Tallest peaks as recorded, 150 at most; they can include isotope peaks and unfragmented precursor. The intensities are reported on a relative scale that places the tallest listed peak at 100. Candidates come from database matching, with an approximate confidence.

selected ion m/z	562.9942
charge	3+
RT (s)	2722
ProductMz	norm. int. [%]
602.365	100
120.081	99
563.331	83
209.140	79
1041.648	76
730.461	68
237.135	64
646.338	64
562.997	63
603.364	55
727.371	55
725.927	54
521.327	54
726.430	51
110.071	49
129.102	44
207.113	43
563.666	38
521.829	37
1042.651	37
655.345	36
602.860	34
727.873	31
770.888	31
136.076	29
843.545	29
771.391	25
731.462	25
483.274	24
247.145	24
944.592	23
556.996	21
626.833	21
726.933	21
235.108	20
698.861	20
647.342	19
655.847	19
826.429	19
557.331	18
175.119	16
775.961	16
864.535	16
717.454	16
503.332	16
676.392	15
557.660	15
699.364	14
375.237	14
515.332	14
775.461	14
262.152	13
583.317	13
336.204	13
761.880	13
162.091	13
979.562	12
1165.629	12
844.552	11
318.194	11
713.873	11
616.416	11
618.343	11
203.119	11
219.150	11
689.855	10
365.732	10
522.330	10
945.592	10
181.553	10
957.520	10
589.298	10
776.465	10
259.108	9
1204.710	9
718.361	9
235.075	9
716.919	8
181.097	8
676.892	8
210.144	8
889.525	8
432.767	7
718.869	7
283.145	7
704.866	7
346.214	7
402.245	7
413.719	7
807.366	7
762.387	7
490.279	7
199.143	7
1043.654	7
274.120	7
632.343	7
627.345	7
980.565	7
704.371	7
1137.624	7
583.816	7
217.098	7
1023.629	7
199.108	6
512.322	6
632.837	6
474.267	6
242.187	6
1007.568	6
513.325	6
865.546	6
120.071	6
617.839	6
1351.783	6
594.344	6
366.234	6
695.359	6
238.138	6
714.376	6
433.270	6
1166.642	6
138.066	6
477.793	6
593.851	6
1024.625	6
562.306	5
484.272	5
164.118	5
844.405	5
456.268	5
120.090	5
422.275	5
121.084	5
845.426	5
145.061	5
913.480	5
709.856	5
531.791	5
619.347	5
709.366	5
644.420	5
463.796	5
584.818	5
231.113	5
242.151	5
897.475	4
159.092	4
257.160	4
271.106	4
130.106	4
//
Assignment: HVVFYPTLKSLQVR
Estimated probability: 0.99
Lower-ranked matches: -
Modifications: none
Elemental formula: C80H127N21O19
Error: -0.6 ppm
Cleavages seen: 12 of 13
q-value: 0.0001
Protein match: Chitinase domain-containing protein 1 (CHID1, Q9BWS9)
Residues: 353-366
Residues whose order the peaks leave open: Q12-V13
Peak assignments: 110.07 = Imm-H, 120.08 = Imm-F, 121.08 = Imm-F 13C, 136.08 = Imm-Y, 175.12 = y(1), 181.10 = PT-18 internal, 199.11 = PT internal, 199.14 = VV internal, 209.14 = a(2), 210.14 = a(2) 13C, 219.15 = VF-28 internal, 237.14 = b(2), 238.14 = b(2) 13C, 242.15 = LQ internal, 242.19 = LK internal, 247.15 = VF internal, 257.16 = y(2)-17, 318.19 = b(3)-18, 336.20 = b(3), 346.21 = VVF internal, 365.73 = y(6)^2, 366.23 = y(6)^2 13C, 402.25 = y(3), 413.72 = b(7)-18^2, 422.28 = y(7)^2, 463.80 = y(8)-18^2, 483.27 = b(4), 484.27 = b(4) 13C, 512.32 = y(9)-18^2, 515.33 = y(4), 521.33 = y(9)^2, 521.83 = y(9)^2 13C, 522.33 = y(9)^2 13C2, 557.00 = precursor-18^3, 557.33 = precursor-18^3 13C, 557.66 = precursor-18^3 13C2, 563.00 = precursor^3, 563.33 = precursor^3 13C, 563.67 = precursor^3 13C2, 593.85 = y(10)-18^2, 594.34 = y(10)-17^2, 602.37 = y(5), 602.86 = y(10)^2, 603.36 = y(5) 13C, 618.34 = a(5), 619.35 = a(5) 13C, 646.34 = b(5), 647.34 = b(5) 13C, 676.39 = y(11)^2, 676.89 = y(11)^2 13C, 716.92 = y(12)-18^2, 725.93 = y(12)^2, 726.43 = y(12)^2 13C, 726.93 = y(12)^2 13C2, 730.46 = y(6), 731.46 = y(6) 13C, 775.46 = y(13)^2, 775.96 = y(13)^2 13C, 776.47 = y(13)^2 13C2, 826.43 = b(7)-18, 843.55 = y(7), 844.55 = y(7) 13C, 944.59 = y(8), 945.59 = y(8) 13C, 957.52 = b(8), 1023.63 = y(9)-18, 1024.63 = y(9)-18 13C, 1041.65 = y(9), 1042.65 = y(9) 13C, 1043.65 = y(9) 13C2, 1204.71 = y(10), 1351.78 = y(11)

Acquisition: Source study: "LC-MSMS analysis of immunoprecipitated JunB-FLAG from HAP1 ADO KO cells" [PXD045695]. The biological material was derived from Homo sapiens. The study asks whether N-terminal cysteine proteins are acetylated by NatA or oxidised by the oxygen-sensing enzyme ADO. Here, FLAG-tagged JunB was immunoprecipitated from ADO knockout HAP1 cells treated with control siRNA or siRNA against NAA10 or NAA20, with two biological replicates each. The JunB N-terminal acetylation status was then determined by LC-MS/MS. The protein sample was treated with trypsin for digestion. Instrument: Orbitrap Eclipse; fragmentation: HCD.